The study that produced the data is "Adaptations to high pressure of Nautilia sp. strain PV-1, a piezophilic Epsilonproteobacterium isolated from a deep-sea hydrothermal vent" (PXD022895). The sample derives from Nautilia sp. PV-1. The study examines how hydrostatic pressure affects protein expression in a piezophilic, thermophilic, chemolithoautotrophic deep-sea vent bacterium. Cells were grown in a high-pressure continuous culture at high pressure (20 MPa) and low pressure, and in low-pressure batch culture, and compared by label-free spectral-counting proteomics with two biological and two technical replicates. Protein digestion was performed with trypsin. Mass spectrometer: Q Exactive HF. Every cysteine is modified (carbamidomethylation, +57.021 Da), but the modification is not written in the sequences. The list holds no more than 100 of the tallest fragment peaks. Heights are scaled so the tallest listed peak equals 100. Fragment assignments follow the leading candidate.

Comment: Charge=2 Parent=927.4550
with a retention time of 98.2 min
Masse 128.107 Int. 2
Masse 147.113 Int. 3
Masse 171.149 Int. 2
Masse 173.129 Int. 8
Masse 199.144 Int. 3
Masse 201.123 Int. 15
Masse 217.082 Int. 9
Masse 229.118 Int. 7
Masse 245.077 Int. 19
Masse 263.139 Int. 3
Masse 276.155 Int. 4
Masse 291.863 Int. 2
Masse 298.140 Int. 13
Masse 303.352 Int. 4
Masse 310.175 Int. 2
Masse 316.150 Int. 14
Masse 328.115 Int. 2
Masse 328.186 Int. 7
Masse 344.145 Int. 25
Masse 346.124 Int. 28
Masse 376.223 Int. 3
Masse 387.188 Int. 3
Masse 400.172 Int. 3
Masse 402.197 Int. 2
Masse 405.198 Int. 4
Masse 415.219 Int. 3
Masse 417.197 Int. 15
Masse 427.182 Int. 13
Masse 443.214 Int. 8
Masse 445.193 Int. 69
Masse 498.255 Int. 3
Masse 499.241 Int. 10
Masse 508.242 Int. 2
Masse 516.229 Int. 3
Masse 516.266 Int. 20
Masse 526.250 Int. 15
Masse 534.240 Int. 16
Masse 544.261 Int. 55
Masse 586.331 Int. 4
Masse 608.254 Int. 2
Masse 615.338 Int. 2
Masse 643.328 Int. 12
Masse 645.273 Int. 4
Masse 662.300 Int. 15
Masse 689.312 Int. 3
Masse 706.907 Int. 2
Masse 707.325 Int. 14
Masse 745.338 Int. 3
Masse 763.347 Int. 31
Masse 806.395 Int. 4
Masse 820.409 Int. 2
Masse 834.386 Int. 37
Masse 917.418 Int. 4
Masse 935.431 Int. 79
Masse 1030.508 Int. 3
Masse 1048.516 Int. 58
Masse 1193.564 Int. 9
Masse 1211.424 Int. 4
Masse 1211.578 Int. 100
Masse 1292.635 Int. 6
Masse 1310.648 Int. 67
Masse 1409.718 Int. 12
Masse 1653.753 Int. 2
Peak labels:
| m/z | ion |
|---|---|
| 1211.58 | y10 |
| 935.43 | y8 |
| 445.19 | b4 |
| 1310.65 | y11 |
| 1048.52 | y9 |
| 544.26 | b5 |
| 834.39 | y7 |
| 763.35 | y6 |
| 346.12 | int TDE |
| 344.15 | int DEV |
| 516.27 | a5 |
| 245.08 | int DE |
| 534.24 | y4 |
| 662.30 | y5 |
| 526.25 | b5-H2O |
| 417.20 | a4 |
| 201.12 | b2 |
| 316.15 | b3 |
| 427.18 | b4-H2O |
| 298.14 | b3-H2O |
| 643.33 | b6 |
| 1409.72 | y12 |
| 1193.56 | y10-H2O |
| 217.08 | int TD |
| 443.21 | int DEVV |
| 173.13 | a2 |
| 229.12 | int EV |
| 328.19 | int EVV |
| 1292.64 | y11-H2O |
| 276.16 | y2 |
| 405.20 | y3 |
| 917.42 | y8-H2O |
| 806.40 | b7 |
| 645.27 | y5-NH3 |
| 516.23 | y4-H2O |
| 263.14 | int VY |
| 387.19 | y3-H2O |
| 199.14 | int VV |
| 147.11 | y1 |
| 1030.51 | y9-H2O |
| 745.34 | y6-H2O |
| 376.22 | int VYL |
| 328.12 | int TDE-H2O |
| 615.34 | a6 |
| 402.20 | int TATQ |
| 310.18 | int EVV-H2O |
| 171.15 | int VV-CO |
Putative IDs:
#1 VTDEVVYLTATQEEEK: confident
PTMs: none; Calculated mass: 1852.8942 Da; Error: +0.7 ppm; Share of listed intensity explained: 93%; Backbone bonds with an ion: 14 of 15; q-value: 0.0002; Protein: DNA-directed RNA polymerase subunit beta (rpoB, B9L7J6); Position in protein: 611-626; Neutral mass: 1852.895 Da; Order not fixed by the main ion series: V1-T2